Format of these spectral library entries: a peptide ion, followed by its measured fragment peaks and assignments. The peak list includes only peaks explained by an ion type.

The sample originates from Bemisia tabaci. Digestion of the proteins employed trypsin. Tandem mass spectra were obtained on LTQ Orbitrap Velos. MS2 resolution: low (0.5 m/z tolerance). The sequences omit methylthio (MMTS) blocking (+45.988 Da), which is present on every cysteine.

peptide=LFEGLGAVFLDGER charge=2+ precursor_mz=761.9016
476.28 231 y(4)+
477.34 55 y(4)+ M+1
532.28 153 a(5)+
542.34 62 b(5)-H2O+
560.31 191 b(5)+
589.33 279 y(5)+
590.30 71 y(5)+ M+1
599.38 53 b(6)-H2O+
617.38 82 b(6)+
631.94 207 y(12)++
660.42 76 a(7)+
670.32 122 b(7)-H2O+
688.40 195 b(7)+
689.42 86 b(7)+ M+1
705.46 246 y(13)++
718.36 114 y(6)-H2O+
736.37 903 y(6)+
737.36 341 y(6)+ M+1
753.09 340 prec-H2O++
769.41 125 b(8)-H2O+
770.46 51 b(8)-H2O+ M+1
787.43 296 b(8)+
788.45 122 b(8)+ M+1
835.41 513 y(7)+
836.45 209 y(7)+ M+1
906.42 278 y(8)+
907.39 151 y(8)+ M+1
934.44 120 b(9)+
935.40 91 b(9)+ M+1
963.39 999 y(9)+
964.38 428 y(9)+ M+1
1133.45 254 y(11)+
1134.46 120 y(11)+ M+1
1162.58 70 b(11)+
1262.57 124 y(12)+
1263.53 75 y(12)+ M+1
Estimated confidence: almost certain

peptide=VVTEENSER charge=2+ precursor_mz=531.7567
171.17 77 a(2)+
199.10 104 b(2)+
429.36 21 b(4)+
432.90 284 y(7)++
482.39 31 y(8)++
505.23 79 y(4)+
506.20 11 y(4)+ M+1
522.82 999 prec-H2O++
558.22 29 b(5)+
634.21 105 y(5)+
635.32 20 y(5)+ M+1
672.33 13 b(6)+
763.27 84 y(6)+
764.24 21 y(6)+ M+1
847.35 21 y(7)-NH3+
864.32 736 y(7)+
865.29 196 y(7)+ M+1
963.37 11 y(8)+
Estimated confidence: almost certain

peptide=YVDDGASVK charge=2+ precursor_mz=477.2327
235.21 321 a(2)+
263.27 170 b(2)+
378.43 25 b(3)+
461.34 31 y(5)+
468.49 42 prec-H2O++
493.29 12 b(4)+
576.26 42 y(6)+
691.28 999 y(7)+
692.25 172 y(7)+ M+1
Estimated confidence: almost certain

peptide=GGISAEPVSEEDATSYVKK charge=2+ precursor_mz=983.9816
515.21 55 b(6)+
537.26 22 y(4)+
624.39 37 y(5)+
725.40 41 y(6)+
726.93 240 y(13)++
782.51 169 y(14)-H2O++
791.37 30 y(14)++
796.40 135 y(7)+
797.43 32 y(7)+ M+1
870.49 194 y(16)++
909.27 19 b(10)-H2O+
911.30 67 y(8)+
912.36 42 y(8)+ M+1
926.80 21 y(17)++
974.80 70 prec-H2O++
1040.37 89 y(9)+
1041.36 34 y(9)+ M+1
1056.28 16 b(11)+
1169.36 79 y(10)+
1170.41 37 y(10)+ M+1
1171.32 46 b(12)+
1172.35 18 b(12)+ M+1
1256.41 193 y(11)+
1257.44 90 y(11)+ M+1
1325.37 47 b(14)-H2O+
1355.40 45 y(12)+
1356.48 18 y(12)+ M+1
1434.51 63 y(13)-H2O+
1452.49 999 y(13)+
1453.46 547 y(13)+ M+1
1563.49 26 y(14)-H2O+
1581.56 70 y(14)+
1582.51 55 y(14)+ M+1
1652.51 37 y(15)+
1653.56 19 y(15)+ M+1
1692.52 27 b(17)+
1693.57 33 b(17)+ M+1
Estimated confidence: almost certain

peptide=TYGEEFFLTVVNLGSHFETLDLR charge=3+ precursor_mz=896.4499
288.34 30 y(2)+
751.00 45 y(13)++
800.57 91 y(14)++
851.09 247 y(15)++
907.60 66 y(16)++
981.11 328 y(17)++
1012.53 28 y(8)-H2O+
1054.74 244 y(18)++
1118.88 87 y(19)++
1183.77 65 y(20)++
1200.66 45 b(21)++
1212.20 999 y(21)++
Estimated confidence: almost certain